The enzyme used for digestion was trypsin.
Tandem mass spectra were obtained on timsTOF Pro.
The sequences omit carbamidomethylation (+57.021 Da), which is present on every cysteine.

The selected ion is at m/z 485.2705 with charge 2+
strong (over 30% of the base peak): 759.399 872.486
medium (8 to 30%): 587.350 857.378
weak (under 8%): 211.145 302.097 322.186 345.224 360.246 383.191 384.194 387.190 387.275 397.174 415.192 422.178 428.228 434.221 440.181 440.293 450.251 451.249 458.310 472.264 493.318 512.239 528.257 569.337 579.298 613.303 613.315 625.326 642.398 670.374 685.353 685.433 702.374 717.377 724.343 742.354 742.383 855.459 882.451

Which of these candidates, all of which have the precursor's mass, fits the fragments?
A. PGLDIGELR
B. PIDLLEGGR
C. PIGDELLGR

C

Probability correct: 99%
Fragment annotation:
b2	211.145
int(GDE)	302.097
y3	345.224
b4	383.191
y8-NH3²⁺	428.228
y4	458.310
b5	512.239
y5-H2O	569.337
y5	587.350
b6	625.326
y6-NH3	685.353
y6	702.374
y7-NH3	742.383
y7	759.399
y8-NH3	855.459
y8	872.486